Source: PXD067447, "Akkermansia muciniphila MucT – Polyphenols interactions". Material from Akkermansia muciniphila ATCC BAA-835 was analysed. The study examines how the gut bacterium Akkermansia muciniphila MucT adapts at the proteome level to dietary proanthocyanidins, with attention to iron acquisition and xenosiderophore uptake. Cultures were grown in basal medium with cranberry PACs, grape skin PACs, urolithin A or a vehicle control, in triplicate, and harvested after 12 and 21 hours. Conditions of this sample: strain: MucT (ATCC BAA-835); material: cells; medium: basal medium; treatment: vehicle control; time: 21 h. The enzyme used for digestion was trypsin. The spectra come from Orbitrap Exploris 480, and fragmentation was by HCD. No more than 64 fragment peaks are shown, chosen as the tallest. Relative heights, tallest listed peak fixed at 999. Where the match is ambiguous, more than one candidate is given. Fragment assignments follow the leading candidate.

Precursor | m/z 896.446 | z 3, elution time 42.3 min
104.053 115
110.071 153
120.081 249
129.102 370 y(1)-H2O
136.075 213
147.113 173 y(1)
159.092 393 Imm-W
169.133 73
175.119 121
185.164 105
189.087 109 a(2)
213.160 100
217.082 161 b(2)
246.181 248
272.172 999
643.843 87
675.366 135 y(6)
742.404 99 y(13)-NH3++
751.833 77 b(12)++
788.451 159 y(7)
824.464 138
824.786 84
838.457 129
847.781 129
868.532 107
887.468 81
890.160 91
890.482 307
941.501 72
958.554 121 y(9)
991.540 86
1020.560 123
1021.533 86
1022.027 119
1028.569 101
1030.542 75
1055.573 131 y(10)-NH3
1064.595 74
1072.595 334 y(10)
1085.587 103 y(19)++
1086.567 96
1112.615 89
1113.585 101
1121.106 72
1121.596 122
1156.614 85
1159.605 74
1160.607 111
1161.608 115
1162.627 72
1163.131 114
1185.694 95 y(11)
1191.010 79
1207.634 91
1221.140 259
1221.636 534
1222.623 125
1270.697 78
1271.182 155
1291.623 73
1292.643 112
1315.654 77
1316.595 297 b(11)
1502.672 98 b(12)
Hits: {"DTDWSLRQNAEWINGLIAAEKEK": 0.90}
Mods: none | Formula: C118H183N33O39 | Monoisotopic mass: 2686.3351 Da | Cleavages seen: 9 of 22 | From protein: L-glutamate gamma-semialdehyde dehydrogenase (Amuc_2066, B2UPA5) | Protein positions: 504-526